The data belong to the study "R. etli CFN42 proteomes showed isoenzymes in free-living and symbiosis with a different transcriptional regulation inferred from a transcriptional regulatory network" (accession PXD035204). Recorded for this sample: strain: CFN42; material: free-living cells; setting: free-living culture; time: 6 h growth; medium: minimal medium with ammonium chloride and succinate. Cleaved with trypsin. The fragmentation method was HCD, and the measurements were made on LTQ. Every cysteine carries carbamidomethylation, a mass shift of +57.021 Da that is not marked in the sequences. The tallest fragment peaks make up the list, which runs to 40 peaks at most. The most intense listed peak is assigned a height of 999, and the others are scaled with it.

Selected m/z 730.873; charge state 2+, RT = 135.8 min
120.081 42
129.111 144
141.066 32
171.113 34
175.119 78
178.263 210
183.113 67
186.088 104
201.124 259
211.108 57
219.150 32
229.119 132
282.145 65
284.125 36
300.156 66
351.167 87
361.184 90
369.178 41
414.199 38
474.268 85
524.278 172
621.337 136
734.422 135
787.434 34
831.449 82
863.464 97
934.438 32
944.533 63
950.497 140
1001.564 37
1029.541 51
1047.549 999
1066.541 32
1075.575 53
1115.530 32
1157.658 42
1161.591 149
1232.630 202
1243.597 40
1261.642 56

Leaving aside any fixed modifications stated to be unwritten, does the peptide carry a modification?
No, nothing to report.

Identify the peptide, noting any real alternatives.
1. EVANPSELFLGER [confident]

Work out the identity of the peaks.
120.081 -> imm F; 171.113 -> int VA; 175.119 -> y1+; 186.088 -> int AN; 201.124 -> a2+; 211.108 -> b2-H2O+; 229.119 -> b2+; 282.145 -> b3-H2O+; 300.156 -> b3+; 361.184 -> y3+; 414.199 -> b4+; 474.268 -> y4+; 524.278 -> y9++; 621.337 -> y5+; 734.422 -> y6+; 863.464 -> y7+; 950.497 -> y8+; 1029.541 -> y9-H2O+; 1047.549 -> y9+; 1161.591 -> y10+; 1232.630 -> y11+